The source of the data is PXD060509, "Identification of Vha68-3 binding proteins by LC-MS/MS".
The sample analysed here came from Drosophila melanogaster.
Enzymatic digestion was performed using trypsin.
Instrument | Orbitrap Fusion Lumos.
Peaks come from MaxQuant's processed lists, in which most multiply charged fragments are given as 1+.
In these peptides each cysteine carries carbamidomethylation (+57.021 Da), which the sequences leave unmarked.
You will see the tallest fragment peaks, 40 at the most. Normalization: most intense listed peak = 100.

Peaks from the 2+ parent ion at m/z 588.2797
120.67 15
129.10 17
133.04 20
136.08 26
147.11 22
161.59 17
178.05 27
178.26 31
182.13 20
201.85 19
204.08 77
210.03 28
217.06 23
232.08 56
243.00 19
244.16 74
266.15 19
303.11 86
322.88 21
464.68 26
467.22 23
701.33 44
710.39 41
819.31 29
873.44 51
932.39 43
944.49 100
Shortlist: {"CAAYSHELPK": "99%"}
Mods: only the fixed ones
Elemental formula: C51H78N14O16S
Calculated monoisotopic mass: 1174.5441 Da
Mass error: +0.6 ppm
Backbone bonds with an ion: 6 of 9
Residues the ladder does not order: C1-A2, S5-E7
Assigned peaks: 147.11 -> y1 +K; 244.16 -> y2 +P; 710.39 -> y6; 873.44 -> y7 +Y; 944.49 -> y8 +A; 232.08 -> b2 +CA; 303.11 -> b3 +A; 819.31 -> b7; 932.39 -> b8 +L; 129.10 -> y1-H2O; 133.04 -> a1; 204.08 -> a2; 467.22 -> internal SHEL; 136.08 -> immonium Y